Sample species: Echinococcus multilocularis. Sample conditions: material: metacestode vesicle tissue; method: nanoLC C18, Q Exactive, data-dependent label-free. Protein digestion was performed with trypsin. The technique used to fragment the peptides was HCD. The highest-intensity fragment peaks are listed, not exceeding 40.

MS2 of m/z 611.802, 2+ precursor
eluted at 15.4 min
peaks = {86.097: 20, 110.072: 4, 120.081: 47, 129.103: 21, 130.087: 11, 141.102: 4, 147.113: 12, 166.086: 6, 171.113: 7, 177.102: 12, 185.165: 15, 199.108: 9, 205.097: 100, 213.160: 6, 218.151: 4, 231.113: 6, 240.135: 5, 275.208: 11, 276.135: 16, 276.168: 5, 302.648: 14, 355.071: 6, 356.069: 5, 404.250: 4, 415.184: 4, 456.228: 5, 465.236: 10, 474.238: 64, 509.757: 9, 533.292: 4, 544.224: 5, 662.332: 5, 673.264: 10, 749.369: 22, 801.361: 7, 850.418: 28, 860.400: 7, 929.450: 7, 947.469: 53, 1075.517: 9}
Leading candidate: FGAPTSEEEKK (secure)
Mods: none
Formula: C53H83N13O20
Matched intensity: 81%
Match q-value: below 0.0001
Precursor neutral mass: 1221.589 Da
Labelled peaks:
ion	m/z
immonium F	120.081
y1-H2O+	129.103
y1-NH3+	130.087
y1+	147.113
int. PT-CO	171.113
a2+	177.102
int. PT	199.108
b2+	205.097
y2+	275.208
b3+	276.135
y3+	404.250
int. PTSE	415.184
b5-H2O+	456.228
y8-H2O++	465.236
b5+	474.238
y9++	509.757
y4+	533.292
int. PTSEE	544.224
y5+	662.332
int. PTSEEE	673.264
y6+	749.369
y7+	850.418
y8-H2O+	929.450
y8+	947.469
y10+	1075.517